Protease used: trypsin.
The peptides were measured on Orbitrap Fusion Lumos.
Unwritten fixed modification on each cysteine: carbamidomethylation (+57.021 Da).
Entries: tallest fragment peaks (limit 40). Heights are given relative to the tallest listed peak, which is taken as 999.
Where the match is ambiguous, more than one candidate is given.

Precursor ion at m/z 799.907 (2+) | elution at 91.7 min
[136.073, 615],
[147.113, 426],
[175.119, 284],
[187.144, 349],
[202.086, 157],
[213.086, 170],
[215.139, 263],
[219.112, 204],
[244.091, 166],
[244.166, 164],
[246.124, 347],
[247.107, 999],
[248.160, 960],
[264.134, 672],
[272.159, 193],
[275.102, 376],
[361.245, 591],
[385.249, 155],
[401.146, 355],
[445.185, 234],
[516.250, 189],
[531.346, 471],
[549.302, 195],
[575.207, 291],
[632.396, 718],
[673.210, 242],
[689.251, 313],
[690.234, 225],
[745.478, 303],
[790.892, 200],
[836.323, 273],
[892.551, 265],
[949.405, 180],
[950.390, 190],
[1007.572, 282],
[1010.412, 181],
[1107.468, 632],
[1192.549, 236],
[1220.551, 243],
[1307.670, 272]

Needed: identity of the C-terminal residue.
Lysine, written K.

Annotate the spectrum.
136.073 → immonium Y
147.113 → y1
187.144 → internal LT-CO
215.139 → internal LT
244.091 → internal NE
248.160 → y2
264.134 → a2
272.159 → internal LTG
275.102 → b2-NH3
361.245 → y3
445.185 → b4-H2O
531.346 → y5
575.207 → b5-NH3
632.396 → y6
689.251 → b6-H2O
690.234 → b6-NH3
745.478 → y7
790.892 → prec-H2O++
836.323 → b7-H2O
892.551 → y8
949.405 → b8-H2O
950.390 → b8-NH3
1007.572 → y9
1107.468 → b10-H2O
1220.551 → b11-H2O
1307.670 → y12

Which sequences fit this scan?
QYGNEDFLTGIITK
Assignment confidence: high, 99%

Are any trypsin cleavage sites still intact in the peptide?
No site was missed.

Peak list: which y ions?
y1, y2, y3, y5, y6, y7, y8, y9 and y12.

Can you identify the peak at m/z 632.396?
The peak at m/z 632.396 is the ion y6, which here means the last 6 residues (TGIITK), charge 1+.